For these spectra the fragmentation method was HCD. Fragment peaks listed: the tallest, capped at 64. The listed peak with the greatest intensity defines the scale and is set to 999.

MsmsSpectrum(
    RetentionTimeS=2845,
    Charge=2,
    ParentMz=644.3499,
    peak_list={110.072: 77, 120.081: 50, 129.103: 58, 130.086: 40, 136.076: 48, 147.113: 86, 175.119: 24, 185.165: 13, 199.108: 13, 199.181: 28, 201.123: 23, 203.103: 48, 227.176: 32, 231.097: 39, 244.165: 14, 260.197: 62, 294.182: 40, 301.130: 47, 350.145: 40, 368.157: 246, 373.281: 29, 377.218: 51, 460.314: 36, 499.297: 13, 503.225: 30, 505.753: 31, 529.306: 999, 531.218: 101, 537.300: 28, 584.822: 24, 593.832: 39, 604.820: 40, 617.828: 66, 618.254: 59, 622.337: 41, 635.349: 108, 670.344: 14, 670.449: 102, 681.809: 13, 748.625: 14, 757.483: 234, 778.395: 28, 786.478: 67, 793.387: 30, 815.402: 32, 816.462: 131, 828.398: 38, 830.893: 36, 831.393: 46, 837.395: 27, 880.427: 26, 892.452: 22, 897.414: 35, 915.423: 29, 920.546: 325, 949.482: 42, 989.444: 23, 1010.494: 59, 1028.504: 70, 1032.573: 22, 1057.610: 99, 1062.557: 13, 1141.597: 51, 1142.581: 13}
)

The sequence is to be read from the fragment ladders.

For precursor m/z 644.3499 and charge 2+: neutral mass 1286.685 Da.

For the y series, read from the C-terminus and start from water plus a proton (19.018):
y1 147.113: +128.095 = K
y2 260.197: +113.084 = L/I
y3 373.281: +113.084 = L/I
y4 460.314: +87.033 = S
y6 670.449: +210.135 = possibly L/I + P
y7 757.483: +87.034 = S
y8 920.546: +163.063 = Y
y9 1057.610: +137.064 = H
Taking the last y ion from MH+ leaves 230.08 = possibly E + T

Starting from a proton (1.007), the b series reads from the N-terminus:
b2 231.097: +230.090 = possibly E + T, or M + V
b3 368.157: +137.060 = H
b4 531.218: +163.061 = Y
b5 618.254: +87.036 = S
b7 828.398: +210.144 = possibly L/I + P
b8 915.423: +87.025 = S
b9 1028.504: +113.081 = L/I
b10 1141.597: +113.093 = L/I
From the last b ion to the whole peptide (MH+, less water): 128.08 = K

So far the sequence reads <230.090>HYS<210.144>SLLK, with masses in place of the unread parts. Read L as L or I.

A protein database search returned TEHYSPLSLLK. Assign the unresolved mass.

TE weighs 230.090, for the gap of 230.090.
PL weighs 210.137, for the gap of 210.144.
The whole peptide comes to 1286.687 Da, against 1286.685 measured.

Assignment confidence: 99%
Interpreted peaks: immonium H 110.072, y1-H2O 129.103, y1-NH3 130.086, immonium Y 136.076, y1 147.113, LL-CO internal 199.181, LS internal 201.123, a2 203.103, LL internal 227.176, b2 231.097, y2 260.197, HY internal 301.130, b3-H2O 350.145, b3 368.157, y3 373.281, y4 460.314, a4 503.225, b9-H2O^2 505.753, y9^2 529.306, b4 531.218, y10-H2O^2 584.822, y10^2 593.832, b5 618.254, precursor-H2O^2 635.349, y6 670.449, y7 757.483, b7 828.398, b8-H2O 897.414, b8 915.423, y8 920.546, b9-H2O 1010.494, b9 1028.504, y9 1057.610, b10 1141.597